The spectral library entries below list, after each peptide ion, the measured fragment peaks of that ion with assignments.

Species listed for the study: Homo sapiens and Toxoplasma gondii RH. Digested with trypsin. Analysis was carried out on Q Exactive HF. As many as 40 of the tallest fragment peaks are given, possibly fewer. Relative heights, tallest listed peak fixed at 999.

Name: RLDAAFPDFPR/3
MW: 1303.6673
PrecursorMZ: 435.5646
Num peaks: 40
120.081 264 immonium F
136.076 18
159.092 20
175.119 63 y1
213.087 32 PD internal
233.166 88
255.146 66 y2-NH3
261.160 17
272.173 54 y2
295.643 22
316.164 79 y5++
345.227 16
357.224 55 a3
368.195 20 b3-NH3
385.220 185 b3
399.214 16
402.214 15 y3-NH3
419.241 429 y3
421.221 86
428.261 20 a4
437.267 19
439.233 19 b4-NH3
456.258 330 b4
458.315 15
482.274 20
499.301 416 a5
510.268 34 b5-NH3
516.279 23
527.295 847 b5
534.269 374 y4
543.305 999
607.304 629
614.299 40 y5-NH3
621.375 147
629.347 40
631.321 803 y5
646.368 423 a6
656.389 292
674.361 185 b6
720.379 212
How sure: confident